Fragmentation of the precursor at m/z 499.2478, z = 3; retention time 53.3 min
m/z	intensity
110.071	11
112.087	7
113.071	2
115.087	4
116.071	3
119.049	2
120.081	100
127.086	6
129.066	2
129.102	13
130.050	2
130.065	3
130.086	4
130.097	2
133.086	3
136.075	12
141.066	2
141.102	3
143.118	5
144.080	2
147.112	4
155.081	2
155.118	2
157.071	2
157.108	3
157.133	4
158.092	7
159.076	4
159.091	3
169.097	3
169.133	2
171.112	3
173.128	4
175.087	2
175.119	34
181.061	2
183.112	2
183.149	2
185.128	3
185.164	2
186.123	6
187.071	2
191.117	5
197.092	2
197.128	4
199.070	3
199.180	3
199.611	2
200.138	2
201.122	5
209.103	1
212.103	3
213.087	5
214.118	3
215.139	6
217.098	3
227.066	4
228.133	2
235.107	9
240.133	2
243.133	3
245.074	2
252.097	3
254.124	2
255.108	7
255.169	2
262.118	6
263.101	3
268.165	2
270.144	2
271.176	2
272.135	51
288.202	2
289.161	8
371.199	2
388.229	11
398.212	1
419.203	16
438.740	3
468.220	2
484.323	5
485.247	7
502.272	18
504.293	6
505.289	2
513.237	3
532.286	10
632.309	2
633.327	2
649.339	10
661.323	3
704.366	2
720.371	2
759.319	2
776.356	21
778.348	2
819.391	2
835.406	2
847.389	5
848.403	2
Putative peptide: RDFLEDAFNVNR
Reliability: 99%
PTMs: none | Chemical formula: C65H98N20O21 | Error: +0.0 ppm | Explained intensity: 66% | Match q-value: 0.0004 | Observed mass: 1494.722 Da | Residues whose order the peaks leave open: R1-D2
Ions assigned: immonium R-17 112.087 | immonium F 120.081 | y(1)-18 157.108 | y(1)-17 158.092 | int. DA-28 159.076 | y(1) 175.119 | int. NV-28 186.123 | int. DA 187.071 | int. NV 214.118 | int. LE-28 215.139 | int. ED-18 227.066 | int. DF-28 235.107 | int. LE 243.133 | int. ED 245.074 | b(2)-18 254.124 | b(2)-17 255.108 | int. FN 262.118 | int. DF 263.101 | b(2) 272.135 | y(2) 289.161 | y(3)-17 371.199 | y(3) 388.229 | b(3) 419.203 | y(4)-17 485.247 | y(4) 502.272 | a(4) 504.293 | b(4) 532.286 | y(5)-17 632.309 | y(5) 649.339 | b(5) 661.323 | y(6) 720.371 | b(6) 776.356 | a(7) 819.391 | y(7) 835.406 | b(7) 847.389

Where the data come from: For digestion, trypsin was used. Precursors were fragmented using HCD.